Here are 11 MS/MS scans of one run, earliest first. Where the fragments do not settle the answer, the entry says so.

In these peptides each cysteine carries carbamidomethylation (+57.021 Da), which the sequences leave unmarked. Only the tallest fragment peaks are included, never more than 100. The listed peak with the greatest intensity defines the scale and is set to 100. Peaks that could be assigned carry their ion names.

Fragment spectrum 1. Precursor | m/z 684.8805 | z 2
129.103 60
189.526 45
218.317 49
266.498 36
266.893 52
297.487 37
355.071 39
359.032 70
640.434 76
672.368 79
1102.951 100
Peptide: unassigned

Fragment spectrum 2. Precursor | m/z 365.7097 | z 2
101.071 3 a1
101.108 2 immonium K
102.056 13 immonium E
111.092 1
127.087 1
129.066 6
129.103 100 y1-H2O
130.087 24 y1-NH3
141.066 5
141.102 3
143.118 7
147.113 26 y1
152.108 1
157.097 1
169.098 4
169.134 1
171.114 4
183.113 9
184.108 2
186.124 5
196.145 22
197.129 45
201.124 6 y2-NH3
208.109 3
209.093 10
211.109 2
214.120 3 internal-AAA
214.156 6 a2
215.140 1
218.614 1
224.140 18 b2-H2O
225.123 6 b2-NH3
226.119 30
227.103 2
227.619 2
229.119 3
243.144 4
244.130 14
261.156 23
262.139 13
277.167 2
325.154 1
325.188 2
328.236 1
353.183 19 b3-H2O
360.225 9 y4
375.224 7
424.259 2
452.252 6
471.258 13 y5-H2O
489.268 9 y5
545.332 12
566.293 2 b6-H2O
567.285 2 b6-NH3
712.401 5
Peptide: QLEAAAK
Match confidence: 0.50
Alternative assignments: AGILDNK, 0.20
Another sequence also explains some of the peaks.

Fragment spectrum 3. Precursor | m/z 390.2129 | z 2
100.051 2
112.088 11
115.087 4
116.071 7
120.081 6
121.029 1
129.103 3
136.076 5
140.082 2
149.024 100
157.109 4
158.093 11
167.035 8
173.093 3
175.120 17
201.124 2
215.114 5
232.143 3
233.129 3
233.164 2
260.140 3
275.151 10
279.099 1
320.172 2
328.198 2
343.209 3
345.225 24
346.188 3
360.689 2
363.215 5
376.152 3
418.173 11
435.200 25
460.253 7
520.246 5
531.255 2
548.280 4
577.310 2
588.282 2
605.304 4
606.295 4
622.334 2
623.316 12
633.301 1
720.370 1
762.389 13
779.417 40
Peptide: none found

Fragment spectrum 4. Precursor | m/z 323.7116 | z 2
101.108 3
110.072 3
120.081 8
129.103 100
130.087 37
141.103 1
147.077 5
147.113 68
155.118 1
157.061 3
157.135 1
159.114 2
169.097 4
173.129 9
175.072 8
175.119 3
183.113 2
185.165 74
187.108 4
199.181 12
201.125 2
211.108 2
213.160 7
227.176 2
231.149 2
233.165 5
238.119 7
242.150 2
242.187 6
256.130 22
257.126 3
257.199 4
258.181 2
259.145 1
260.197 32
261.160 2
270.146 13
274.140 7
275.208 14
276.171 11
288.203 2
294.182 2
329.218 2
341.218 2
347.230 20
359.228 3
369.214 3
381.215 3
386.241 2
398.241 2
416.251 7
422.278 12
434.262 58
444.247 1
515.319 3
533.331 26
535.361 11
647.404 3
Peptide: no confident match

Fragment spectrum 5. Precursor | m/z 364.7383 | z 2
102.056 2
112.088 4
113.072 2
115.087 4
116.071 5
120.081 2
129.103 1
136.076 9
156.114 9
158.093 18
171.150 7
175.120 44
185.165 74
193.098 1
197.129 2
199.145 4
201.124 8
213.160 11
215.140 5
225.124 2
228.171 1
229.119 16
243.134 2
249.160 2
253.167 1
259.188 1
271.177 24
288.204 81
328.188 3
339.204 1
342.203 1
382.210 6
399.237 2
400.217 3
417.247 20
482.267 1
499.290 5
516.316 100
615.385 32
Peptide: no reliable match

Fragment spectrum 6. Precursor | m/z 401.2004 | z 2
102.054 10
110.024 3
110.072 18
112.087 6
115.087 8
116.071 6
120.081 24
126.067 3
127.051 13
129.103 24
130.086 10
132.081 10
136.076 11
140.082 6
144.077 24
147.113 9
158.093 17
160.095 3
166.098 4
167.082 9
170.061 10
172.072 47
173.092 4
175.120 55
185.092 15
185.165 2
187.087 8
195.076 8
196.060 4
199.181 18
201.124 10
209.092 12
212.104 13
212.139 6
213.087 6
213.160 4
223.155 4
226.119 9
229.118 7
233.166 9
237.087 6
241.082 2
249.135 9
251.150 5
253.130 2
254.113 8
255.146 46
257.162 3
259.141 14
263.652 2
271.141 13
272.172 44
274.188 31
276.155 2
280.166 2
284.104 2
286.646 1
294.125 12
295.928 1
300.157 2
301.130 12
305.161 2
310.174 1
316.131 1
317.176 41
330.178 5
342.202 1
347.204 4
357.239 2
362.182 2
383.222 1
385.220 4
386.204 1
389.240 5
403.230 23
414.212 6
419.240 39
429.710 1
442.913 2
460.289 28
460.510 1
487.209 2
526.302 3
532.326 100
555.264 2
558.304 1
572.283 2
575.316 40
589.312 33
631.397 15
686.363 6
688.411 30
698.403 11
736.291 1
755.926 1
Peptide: no peptide assigned
Several fragments fit a peptide of similar m/z: NGVLFPR/2 at m/z 401.73, with b2 172.072, y1 175.120, b3 271.141, y2 272.172, y3 419.240, y4 532.326, y5 631.397, y6 688.411

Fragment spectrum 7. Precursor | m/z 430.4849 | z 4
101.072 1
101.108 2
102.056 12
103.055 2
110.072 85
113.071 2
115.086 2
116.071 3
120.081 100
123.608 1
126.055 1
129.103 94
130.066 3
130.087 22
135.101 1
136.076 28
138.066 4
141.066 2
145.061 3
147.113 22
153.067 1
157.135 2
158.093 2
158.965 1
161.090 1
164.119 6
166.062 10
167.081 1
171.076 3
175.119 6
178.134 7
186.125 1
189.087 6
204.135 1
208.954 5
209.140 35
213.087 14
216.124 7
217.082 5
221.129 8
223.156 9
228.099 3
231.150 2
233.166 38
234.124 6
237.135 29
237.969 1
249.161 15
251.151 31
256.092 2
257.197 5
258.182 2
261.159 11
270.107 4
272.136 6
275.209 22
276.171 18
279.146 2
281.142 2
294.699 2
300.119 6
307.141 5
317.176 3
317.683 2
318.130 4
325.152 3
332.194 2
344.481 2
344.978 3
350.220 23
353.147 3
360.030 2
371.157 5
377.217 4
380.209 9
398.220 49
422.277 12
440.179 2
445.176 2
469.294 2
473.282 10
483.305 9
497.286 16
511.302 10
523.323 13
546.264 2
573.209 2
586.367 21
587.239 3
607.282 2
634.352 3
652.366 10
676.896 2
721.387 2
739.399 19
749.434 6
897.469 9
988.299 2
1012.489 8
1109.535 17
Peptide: unknown

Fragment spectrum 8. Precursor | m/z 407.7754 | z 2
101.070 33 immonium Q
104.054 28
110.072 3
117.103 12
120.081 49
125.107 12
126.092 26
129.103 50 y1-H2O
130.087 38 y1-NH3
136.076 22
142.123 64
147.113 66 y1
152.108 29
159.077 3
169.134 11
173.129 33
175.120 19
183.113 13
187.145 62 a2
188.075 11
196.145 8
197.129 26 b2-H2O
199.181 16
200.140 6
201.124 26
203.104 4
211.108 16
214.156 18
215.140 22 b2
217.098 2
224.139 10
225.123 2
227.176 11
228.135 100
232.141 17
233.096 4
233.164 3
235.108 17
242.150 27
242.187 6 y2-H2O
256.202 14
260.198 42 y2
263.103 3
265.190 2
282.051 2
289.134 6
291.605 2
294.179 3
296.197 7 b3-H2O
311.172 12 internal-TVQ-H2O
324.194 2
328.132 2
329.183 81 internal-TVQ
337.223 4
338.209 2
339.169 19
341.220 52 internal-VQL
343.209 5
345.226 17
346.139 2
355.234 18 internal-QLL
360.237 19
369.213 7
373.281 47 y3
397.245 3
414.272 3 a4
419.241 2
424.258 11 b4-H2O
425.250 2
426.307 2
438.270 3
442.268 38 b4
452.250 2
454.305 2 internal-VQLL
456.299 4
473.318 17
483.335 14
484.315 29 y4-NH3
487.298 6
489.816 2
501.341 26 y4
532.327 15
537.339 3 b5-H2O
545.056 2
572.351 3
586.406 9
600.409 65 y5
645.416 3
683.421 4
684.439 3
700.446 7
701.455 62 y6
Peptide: LTVQLLK
Match confidence: 0.98
Explained intensity: 49%
Bonds covered: 6 of 6
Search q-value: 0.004
Residues whose order the peaks leave open: none

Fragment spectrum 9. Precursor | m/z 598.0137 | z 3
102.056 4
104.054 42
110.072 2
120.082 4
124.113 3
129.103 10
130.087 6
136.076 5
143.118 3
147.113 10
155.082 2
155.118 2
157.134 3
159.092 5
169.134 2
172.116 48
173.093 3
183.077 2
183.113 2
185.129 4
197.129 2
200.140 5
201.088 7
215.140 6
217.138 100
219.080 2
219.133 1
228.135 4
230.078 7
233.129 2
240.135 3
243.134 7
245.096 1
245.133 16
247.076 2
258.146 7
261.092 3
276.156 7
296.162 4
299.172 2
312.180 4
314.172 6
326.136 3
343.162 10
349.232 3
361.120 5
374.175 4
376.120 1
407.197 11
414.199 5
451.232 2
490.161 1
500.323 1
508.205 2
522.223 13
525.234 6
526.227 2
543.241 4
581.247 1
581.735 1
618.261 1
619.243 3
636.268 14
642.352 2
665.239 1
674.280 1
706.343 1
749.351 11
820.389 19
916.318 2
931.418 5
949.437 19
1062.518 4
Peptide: no peptide assigned
Several fragments fit a peptide of similar m/z: MLEALNDMEK/2 at m/z 597.28, with y1 147.113, b2 245.133, y2 276.156, b3 374.175, y3 407.197, y4 522.223, y5 636.268, y6 749.351, y7 820.389, y9 1062.518

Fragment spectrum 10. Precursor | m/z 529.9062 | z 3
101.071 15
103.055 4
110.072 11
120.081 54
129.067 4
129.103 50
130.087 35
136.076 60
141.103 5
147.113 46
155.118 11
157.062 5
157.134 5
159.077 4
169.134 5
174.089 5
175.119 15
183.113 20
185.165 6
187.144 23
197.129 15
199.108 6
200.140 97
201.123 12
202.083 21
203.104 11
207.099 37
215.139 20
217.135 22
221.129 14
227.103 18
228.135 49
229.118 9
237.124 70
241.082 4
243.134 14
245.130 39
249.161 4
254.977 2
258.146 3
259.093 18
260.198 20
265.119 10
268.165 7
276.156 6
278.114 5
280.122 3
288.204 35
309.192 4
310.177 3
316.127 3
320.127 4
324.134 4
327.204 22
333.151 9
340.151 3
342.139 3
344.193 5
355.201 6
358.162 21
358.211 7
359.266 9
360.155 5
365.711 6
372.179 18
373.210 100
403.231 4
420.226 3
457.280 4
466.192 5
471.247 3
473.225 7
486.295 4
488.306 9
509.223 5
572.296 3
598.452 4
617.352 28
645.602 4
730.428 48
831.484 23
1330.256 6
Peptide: no reliable match

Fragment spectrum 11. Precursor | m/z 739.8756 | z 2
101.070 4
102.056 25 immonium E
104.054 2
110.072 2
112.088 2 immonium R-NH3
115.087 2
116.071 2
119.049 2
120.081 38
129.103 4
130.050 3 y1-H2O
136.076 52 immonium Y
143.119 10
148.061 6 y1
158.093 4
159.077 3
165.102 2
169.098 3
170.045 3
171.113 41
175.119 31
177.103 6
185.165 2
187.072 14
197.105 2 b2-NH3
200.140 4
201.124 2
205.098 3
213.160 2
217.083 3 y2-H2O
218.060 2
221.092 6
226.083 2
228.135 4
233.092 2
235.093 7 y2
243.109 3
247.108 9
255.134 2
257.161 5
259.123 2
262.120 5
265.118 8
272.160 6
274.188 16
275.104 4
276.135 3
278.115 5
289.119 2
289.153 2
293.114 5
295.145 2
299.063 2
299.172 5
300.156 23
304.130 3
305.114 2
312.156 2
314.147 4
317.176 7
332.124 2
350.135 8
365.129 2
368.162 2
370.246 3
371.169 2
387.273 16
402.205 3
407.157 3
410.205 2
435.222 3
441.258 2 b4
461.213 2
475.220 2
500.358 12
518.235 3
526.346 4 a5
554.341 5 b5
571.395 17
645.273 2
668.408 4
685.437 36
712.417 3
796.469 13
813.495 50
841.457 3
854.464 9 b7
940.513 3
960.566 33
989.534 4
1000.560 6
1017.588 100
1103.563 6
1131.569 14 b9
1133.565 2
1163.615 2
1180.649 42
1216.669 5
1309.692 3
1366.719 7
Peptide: GRLNIWNYNISE
Match confidence: 0.70
Looks chimeric with: LGEYGFQNALIVR/2 at m/z 740.40, with b2 171.113, y1 175.119, y2 274.188, b3 300.156, y3 387.273, y4 500.358, y5 571.395, y6 685.437, y7 813.495, y8 960.566, y9 1017.588, y10 1180.649, y11 1309.692, y12 1366.719

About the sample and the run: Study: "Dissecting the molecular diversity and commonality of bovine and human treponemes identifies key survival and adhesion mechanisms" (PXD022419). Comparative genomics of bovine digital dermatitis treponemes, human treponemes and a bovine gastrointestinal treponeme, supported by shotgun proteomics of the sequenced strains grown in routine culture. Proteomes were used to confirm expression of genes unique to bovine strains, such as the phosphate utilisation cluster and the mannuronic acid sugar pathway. The sample: material: cell pellet. Peptides were generated by digestion with trypsin. Mass spectrometer used: Q Exactive.